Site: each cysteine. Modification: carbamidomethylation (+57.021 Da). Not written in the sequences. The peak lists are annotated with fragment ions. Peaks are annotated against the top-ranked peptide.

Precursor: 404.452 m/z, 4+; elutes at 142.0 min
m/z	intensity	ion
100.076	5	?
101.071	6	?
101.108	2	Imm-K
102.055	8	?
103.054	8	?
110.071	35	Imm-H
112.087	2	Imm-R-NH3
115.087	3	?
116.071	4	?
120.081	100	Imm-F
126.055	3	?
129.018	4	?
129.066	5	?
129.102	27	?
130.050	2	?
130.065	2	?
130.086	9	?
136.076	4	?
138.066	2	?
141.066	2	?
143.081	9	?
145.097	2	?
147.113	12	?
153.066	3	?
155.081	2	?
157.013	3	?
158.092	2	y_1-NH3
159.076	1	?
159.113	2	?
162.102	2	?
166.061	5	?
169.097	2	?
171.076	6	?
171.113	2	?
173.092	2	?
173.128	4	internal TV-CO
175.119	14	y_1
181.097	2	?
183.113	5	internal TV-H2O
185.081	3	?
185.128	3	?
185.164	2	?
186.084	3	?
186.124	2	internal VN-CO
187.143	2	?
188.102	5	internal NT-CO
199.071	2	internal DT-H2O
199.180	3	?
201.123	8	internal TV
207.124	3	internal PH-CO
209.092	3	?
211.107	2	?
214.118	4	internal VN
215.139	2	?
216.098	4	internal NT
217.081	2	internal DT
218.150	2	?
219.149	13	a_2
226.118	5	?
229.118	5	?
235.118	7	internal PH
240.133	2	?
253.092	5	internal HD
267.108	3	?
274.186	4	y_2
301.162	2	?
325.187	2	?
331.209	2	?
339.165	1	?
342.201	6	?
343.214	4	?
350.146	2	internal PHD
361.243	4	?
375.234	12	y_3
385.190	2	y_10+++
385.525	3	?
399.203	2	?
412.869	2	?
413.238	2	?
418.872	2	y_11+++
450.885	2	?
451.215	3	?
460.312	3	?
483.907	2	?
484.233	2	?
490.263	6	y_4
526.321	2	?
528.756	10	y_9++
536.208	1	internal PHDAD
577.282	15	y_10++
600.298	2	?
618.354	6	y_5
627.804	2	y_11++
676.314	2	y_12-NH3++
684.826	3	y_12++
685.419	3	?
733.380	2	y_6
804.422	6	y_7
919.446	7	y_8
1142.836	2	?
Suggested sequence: FVNTPHDADKDTVR
Probability: 99%
Molecular formula: C69H107N21O24
Calculated mass: 1613.7798 Da
From protein: non-specific serine/threonine protein kinase (bma-unc-22, A0A0K0JSP5)
Location: 5896-5909
Observed mass: 1613.779 Da
Order taken from the database: F1-V2

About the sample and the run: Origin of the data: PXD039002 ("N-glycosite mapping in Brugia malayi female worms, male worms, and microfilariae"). Organism(s): Brugia malayi. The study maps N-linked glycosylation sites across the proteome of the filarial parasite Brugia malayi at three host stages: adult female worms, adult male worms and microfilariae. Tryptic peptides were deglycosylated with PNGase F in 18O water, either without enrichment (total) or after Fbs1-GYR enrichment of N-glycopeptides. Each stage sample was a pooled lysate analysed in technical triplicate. Conditions of this sample: material: whole worms; time: adult male; treatment: PNGase F deglycosylation in 18O water; extract: total tryptic peptides (no enrichment). For digestion, trypsin was used. For these measurements the instrument was Q Exactive.